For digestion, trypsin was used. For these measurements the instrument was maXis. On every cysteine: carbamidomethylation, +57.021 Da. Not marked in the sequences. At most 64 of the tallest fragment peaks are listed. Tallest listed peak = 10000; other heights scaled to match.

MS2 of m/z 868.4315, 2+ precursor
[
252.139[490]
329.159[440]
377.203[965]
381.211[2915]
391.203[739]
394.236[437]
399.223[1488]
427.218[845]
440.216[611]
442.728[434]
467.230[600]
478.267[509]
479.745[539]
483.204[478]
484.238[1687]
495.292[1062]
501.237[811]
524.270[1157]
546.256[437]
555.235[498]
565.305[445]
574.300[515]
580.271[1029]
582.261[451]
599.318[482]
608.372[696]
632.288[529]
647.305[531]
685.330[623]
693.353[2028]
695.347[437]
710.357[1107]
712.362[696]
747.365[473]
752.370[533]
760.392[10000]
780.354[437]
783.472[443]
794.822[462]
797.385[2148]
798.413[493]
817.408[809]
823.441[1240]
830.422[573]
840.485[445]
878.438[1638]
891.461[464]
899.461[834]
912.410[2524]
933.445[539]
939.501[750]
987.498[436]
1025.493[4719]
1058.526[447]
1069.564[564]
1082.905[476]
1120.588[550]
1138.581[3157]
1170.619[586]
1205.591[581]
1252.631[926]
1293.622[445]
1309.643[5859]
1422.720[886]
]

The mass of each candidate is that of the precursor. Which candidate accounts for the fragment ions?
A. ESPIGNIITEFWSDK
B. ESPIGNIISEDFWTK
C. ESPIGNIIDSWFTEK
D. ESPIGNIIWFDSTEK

ESPIGNIIDSWFTEK, listed as C.

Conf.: 99%
Explained peaks:
m/z 377.203: y3
m/z 524.270: y4
m/z 710.357: y5
m/z 797.385: y6
m/z 912.410: y7
m/z 1025.493: y8
m/z 1138.581: y9
m/z 1252.631: y10
m/z 1309.643: y11
m/z 1422.720: y12
m/z 760.392: y13++
m/z 427.218: b4
m/z 484.238: b5
m/z 780.354: y6-NH3
m/z 580.271: b6-H2O
m/z 693.353: b7-H2O
m/z 399.223: a4
m/z 495.292: int. PIGNI
Apparently also in the isolation window: EASIYTGITIAEYFR, charge 2, m/z 867.44; its peaks: y5 685.330, y6 798.413, y7 899.461, y9 1069.564, b11 1120.588, y10 1170.619